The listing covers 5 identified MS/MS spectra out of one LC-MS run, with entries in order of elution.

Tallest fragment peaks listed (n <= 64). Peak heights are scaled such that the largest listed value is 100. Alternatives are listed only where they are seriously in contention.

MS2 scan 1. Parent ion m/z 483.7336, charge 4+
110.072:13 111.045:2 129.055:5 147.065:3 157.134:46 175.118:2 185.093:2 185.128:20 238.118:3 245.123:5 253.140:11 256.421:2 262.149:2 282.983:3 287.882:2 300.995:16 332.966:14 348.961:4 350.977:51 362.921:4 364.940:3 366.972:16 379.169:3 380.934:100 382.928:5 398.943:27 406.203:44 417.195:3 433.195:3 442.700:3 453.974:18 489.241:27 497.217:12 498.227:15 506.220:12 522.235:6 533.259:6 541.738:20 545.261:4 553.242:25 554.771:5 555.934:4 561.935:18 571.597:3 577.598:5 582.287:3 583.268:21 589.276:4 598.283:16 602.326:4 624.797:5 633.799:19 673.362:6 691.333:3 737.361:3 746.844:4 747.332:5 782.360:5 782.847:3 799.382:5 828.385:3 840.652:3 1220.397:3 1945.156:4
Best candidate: ALSPAHEHHSQALM(ox)GSSR (confidence 99%)
Molecular formula: C79H126N28O27S | Mass error: -0.8 ppm | Matched intensity: 40% | Bonds covered: 10 of 17
Peak identities: 175.12 = y(1)+; 262.15 = y(2)+; 406.20 = y(4)+; 553.24 = y(5)+; 737.36 = y(7)+; 545.26 = y(10)++; 746.84 = y(13)++; 498.23 = y(13)+++; 782.36 = y(14)++; 583.27 = y(16)+++; 185.13 = b(2)+; 598.28 = b(11)++; 633.80 = b(12)++; 245.12 = y(2)-NH3+; 489.24 = y(5)-CH4SO+; 602.33 = y(6)-CH4SO+; 673.36 = y(7)-CH4SO+; 589.28 = b(11)-H2O++; 624.80 = b(12)-H2O++; 157.13 = a(2)+; 110.07 = immonium H

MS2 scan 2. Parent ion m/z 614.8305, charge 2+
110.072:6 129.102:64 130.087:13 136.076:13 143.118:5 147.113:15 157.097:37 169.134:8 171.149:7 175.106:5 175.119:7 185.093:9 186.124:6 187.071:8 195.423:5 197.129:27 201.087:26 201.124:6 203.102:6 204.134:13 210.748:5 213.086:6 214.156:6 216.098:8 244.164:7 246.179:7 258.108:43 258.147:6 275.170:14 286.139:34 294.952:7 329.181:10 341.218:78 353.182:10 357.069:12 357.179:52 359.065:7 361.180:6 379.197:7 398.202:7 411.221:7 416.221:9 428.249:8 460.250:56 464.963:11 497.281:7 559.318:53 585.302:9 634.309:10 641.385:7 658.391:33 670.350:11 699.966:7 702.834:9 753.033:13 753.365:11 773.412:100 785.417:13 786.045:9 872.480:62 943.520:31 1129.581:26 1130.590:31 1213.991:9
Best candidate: VGQ(deam)AVDVVGQAGK (confidence 99%)
Molecular formula: C52H89N15O19 | Mass error: +0.4 ppm | Matched intensity: 64% | Bonds covered: 11 of 12
Peak identities: 147.11 = y(1)+; 204.13 = y(2)+; 275.17 = y(3)+; 460.25 = y(5)+; 559.32 = y(6)+; 658.39 = y(7)+; 773.41 = y(8)+; 872.48 = y(9)+; 943.52 = y(10)+; 1129.58 = y(12)+; 157.10 = b(2)+; 286.14 = b(3)+; 357.18 = b(4)+; 670.35 = b(7)+; 130.09 = y(1)-NH3+; 186.12 = y(2)-H2O+; 129.10 = a(2)+; 258.15 = a(3)+; 329.18 = a(4)+; 187.07 = internal-GQ(deam); 201.09 = internal-Q(deam)A; 258.11 = internal-GQ(deam)A; 1130.59 = y(12)+ 13C

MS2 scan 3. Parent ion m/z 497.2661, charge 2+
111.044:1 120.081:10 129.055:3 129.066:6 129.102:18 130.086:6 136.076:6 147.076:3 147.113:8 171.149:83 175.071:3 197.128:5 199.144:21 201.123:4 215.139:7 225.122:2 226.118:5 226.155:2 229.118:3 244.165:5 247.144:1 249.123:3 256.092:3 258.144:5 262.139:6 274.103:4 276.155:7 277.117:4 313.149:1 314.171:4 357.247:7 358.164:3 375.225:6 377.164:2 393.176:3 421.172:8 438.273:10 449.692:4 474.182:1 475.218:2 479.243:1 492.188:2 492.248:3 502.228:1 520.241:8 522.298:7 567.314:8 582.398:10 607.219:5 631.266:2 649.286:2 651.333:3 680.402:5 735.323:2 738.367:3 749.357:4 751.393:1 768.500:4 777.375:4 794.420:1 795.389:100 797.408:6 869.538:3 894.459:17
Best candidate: VVGSEFVQ(deam)K (confidence 99%)
Molecular formula: C45H72N10O15 | Mass error: -0.2 ppm | Matched intensity: 68% | Bonds covered: 8 of 8
Peak identities: 147.11 = y(1)+; 276.16 = y(2)+; 375.23 = y(3)+; 522.30 = y(4)+; 651.33 = y(5)+; 738.37 = y(6)+; 795.39 = y(7)+; 894.46 = y(8)+; 199.14 = b(2)+; 129.10 = y(1)-H2O+; 130.09 = y(1)-NH3+; 258.14 = y(2)-H2O+; 777.38 = y(7)-H2O+; 171.15 = a(2)+; 201.12 = internal-VQ(deam)-CO; 229.12 = internal-VQ(deam); 247.14 = internal-FV; 249.12 = internal-EF-CO; 256.09 = internal-GSE-H2O; 274.10 = internal-GSE; 277.12 = internal-EF; 421.17 = internal-GSEF; 120.08 = immonium F

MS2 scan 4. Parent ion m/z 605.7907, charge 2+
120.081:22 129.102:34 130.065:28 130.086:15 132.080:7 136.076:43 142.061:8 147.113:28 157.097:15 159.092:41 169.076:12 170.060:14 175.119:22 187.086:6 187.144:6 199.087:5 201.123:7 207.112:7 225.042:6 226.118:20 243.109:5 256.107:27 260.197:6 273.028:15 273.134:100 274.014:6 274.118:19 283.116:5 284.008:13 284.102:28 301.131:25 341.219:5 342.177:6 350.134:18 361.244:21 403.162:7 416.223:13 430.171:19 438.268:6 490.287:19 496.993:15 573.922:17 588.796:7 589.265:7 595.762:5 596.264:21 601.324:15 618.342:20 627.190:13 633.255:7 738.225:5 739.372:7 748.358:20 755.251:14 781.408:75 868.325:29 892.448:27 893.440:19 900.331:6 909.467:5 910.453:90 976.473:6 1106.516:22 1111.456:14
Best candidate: NWQ(deam)YQETIK (confidence 99%)
Molecular formula: C55H79N13O18 | Mass error: +0.2 ppm | Matched intensity: 52% | Bonds covered: 7 of 8
Peak identities: 147.11 = y(1)+; 260.20 = y(2)+; 361.24 = y(3)+; 490.29 = y(4)+; 618.34 = y(5)+; 781.41 = y(6)+; 910.45 = y(7)+; 301.13 = b(2)+; 430.17 = b(3)+; 129.10 = y(1)-H2O+; 130.09 = y(1)-NH3+; 601.32 = y(5)-NH3+; 892.45 = y(7)-H2O+; 283.12 = b(2)-H2O+; 284.10 = b(2)-NH3+; 273.13 = a(2)+; 136.08 = immonium Y; 159.09 = immonium W

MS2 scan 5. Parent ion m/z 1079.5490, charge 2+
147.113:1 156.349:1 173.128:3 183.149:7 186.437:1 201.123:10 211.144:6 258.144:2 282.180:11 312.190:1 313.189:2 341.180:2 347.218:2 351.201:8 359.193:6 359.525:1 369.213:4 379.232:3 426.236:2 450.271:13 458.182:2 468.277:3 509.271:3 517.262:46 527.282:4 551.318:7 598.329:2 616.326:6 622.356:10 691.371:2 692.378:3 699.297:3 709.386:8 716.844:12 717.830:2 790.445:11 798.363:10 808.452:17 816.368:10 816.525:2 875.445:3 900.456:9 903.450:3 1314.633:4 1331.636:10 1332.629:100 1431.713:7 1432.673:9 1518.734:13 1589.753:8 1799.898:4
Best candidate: TVGTPIASVPGSTN(deam)TGTVPGSEK (confidence 99%)
Molecular formula: C91H152N24O36 | Mass error: +1.5 ppm | Matched intensity: 71% | Bonds covered: 11 of 22
Peak identities: 147.11 = y(1)+; 517.26 = y(5)+; 616.33 = y(6)+; 875.45 = y(9)+; 1332.63 = y(14)+; 1431.71 = y(15)+; 1518.73 = y(16)+; 1589.75 = y(17)+; 1799.90 = y(19)+; 900.46 = y(19)++; 201.12 = b(2)+; 258.14 = b(3)+; 359.19 = b(4)+; 598.33 = y(6)-H2O+; 1314.63 = y(14)-H2O+; 341.18 = b(4)-H2O+; 551.32 = b(6)-H2O+; 622.36 = b(7)-H2O+; 709.39 = b(8)-H2O+; 808.45 = b(9)-H2O+; 173.13 = a(2)+; 183.15 = internal-PI-CO; 211.14 = internal-PI; 282.18 = internal-PIA; 312.19 = internal-TPI; 369.21 = internal-GTPI

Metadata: The sample is from Homo sapiens. Digested with trypsin. MS/MS fragmentation: HCD.